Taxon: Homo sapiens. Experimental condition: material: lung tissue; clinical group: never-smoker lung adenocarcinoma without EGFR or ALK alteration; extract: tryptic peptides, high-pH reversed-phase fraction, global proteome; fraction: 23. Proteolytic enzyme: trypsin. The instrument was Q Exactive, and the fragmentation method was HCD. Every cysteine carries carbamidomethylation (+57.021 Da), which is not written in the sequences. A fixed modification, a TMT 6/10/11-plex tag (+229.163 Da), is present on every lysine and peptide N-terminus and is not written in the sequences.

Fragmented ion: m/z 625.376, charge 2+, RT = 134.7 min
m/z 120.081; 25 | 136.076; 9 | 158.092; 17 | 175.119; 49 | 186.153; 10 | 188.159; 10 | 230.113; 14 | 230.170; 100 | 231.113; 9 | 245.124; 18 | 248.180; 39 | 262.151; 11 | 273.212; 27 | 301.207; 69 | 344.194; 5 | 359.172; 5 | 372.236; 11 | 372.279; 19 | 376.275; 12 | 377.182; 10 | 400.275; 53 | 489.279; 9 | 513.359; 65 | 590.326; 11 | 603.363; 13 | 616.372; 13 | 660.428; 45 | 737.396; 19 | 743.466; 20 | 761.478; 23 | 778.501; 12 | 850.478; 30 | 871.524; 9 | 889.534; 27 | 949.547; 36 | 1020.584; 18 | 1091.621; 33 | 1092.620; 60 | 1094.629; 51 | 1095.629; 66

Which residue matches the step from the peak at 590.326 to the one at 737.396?
The gap is 147.070, which matches phenylalanine (F), residue mass 147.068.

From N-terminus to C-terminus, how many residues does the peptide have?
The peptide has 9 residues.

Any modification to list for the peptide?
No modifications to list.

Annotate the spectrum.
- y1, 175.119
- y2, 262.151
- y4, 489.279
- y5, 590.326
- y6, 737.396
- y7, 850.478
- y8, 949.547
- b1, 301.207
- b2, 400.275
- b3, 513.359
- b4, 660.428
- b5, 761.478
- b6, 889.534
- y1-NH3, 158.092
- y2-NH3, 245.124
- y3-NH3, 344.194
- b5-H2O, 743.466
- b6-H2O, 871.524
- a1, 273.212
- a2, 372.279
- precursor-H2O 2+, 616.372
- int. TQ, 230.113
- int. FTQ-H2O, 359.172
- int. FTQ, 377.182
- imm. F, 120.081
- cleaved tag, 230.170

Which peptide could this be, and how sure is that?
#1 AVIFTQVSR, very strong, 99%

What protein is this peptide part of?
Integrin alpha-D (ITGAD, Q13349), residues 432 to 440 (not unique: other genes encoding it, 1).

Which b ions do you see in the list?
b1, b2, b3, b4, b5 and b6.

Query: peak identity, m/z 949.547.
m/z 949.547 is due to y8, that is, the last 8 residues (VIFTQVSR), charge 1+.

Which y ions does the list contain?
y1, y2, y4, y5, y6, y7 and y8.